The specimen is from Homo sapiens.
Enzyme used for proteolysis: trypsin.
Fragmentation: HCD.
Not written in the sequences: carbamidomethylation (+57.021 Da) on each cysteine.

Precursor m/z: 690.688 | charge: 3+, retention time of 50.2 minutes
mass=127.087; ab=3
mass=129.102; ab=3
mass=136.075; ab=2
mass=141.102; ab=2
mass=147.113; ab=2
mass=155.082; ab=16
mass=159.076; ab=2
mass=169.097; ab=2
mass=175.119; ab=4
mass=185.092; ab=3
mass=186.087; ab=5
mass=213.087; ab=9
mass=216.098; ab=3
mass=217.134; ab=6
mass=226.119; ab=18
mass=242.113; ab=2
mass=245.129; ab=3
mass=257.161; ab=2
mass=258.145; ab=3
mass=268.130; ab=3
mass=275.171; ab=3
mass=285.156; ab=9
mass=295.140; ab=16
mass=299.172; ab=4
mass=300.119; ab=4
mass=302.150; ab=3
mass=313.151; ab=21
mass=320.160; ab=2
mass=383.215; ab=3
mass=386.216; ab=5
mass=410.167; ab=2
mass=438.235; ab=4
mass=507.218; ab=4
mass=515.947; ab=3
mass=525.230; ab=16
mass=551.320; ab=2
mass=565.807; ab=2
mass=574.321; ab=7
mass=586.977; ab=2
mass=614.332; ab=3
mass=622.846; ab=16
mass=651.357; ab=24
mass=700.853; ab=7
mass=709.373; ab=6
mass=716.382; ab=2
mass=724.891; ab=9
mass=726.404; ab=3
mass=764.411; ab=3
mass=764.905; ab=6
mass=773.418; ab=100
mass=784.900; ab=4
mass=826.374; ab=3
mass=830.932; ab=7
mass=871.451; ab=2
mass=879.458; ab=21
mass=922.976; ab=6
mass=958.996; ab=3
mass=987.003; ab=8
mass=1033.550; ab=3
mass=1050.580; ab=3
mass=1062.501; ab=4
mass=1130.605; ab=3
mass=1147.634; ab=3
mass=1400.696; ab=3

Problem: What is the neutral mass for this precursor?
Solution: A neutral mass of 2069.042 Da follows from (m/z − 1.00728) × 3.

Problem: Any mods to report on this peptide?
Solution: No modifications to list.

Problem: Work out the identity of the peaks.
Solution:
| m/z | ion |
|---|---|
| 175.119 | y1 +R |
| 386.216 | y3 +PN |
| 726.404 | y6 +PSR |
| 1050.580 | y9 +PQV |
| 1147.634 | y10 +P |
| 574.321 | y10 2+ |
| 622.846 | y11 2+ +P |
| 651.357 | y12 2+ +G |
| 724.891 | y13 2+ +F |
| 773.418 | y14 2+ +P |
| 830.932 | y15 2+ +D |
| 879.458 | y16 2+ +P |
| 922.976 | y17 2+ +S |
| 987.003 | y19 2+ +GA |
| 155.082 | b2 +PG |
| 226.119 | b3 +A |
| 313.151 | b4 +S |
| 525.230 | b6 +PD |
| 826.374 | b9 +PFG |
| 709.373 | y6-NH3 |
| 1033.550 | y9-NH3 |
| 1130.605 | y10-NH3 |
| 565.807 | y10-NH3 2+ |
| 614.332 | y11-NH3 2+ |
| 716.382 | y13-NH3 2+ |
| 764.411 | y14-H2O 2+ |
| 764.905 | y14-NH3 2+ |
| 295.140 | b4-H2O |
| 507.218 | b6-H2O |
| 127.087 | a2 |
| 285.156 | a4 |
| 159.076 | int(AS) |
| 185.092 | int(SP) |
| 213.087 | int(PD) |
| 216.098 | int(GAS) |
| 217.134 | int(PF-CO) |
| 245.129 | int(PF) |
| 300.119 | int(SPD) |
| 302.150 | int(PFG) |

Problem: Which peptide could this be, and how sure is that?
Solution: PGASPDPFGPPPQVPSRPNR
Reliability: 99%
Competing matches: none